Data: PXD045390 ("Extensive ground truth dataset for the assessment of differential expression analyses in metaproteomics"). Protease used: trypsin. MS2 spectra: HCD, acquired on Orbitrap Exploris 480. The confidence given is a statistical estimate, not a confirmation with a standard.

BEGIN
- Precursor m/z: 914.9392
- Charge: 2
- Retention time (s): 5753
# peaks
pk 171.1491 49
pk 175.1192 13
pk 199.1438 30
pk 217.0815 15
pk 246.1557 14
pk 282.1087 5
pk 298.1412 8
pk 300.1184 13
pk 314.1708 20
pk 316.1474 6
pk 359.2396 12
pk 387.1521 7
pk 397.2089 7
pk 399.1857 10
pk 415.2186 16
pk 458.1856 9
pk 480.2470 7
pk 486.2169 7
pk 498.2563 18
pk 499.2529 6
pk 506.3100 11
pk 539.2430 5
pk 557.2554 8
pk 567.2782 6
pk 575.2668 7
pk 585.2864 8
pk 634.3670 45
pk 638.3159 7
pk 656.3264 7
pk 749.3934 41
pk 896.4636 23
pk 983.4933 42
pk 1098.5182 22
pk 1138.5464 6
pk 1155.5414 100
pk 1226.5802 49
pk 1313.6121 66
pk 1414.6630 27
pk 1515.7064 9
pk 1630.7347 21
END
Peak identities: 175.1192 (y1); 246.1557 (y2); 359.2396 (y3); 506.3100 (y4); 634.3670 (y6); 749.3934 (y7); 896.4636 (y8); 983.4933 (y9); 1098.5182 (y10); 1155.5414 (y11); 1226.5802 (y12); 1313.6121 (y13); 1414.6630 (y14); 1515.7064 (y15); 1630.7347 (y16); 199.1438 (b2); 314.1708 (b3); 415.2186 (b4); 397.2089 (b4-H2O); 498.2563 (b5-H2O); 585.2864 (b6-H2O); 656.3264 (b7-H2O); 171.1491 (a2); 217.0815 (internal DT); 298.1412 (internal VDT-H2O); 316.1474 (internal VDT)
Ranking:
1. VVDTTSAGDSFN(deam)GAFLAR | confident
Formula: C79H121N21O29; Calculated monoisotopic mass: 1827.8639 Da; Mass error: -0.0 ppm; Explained intensity: 87%; Backbone bonds with an ion: 15 of 17; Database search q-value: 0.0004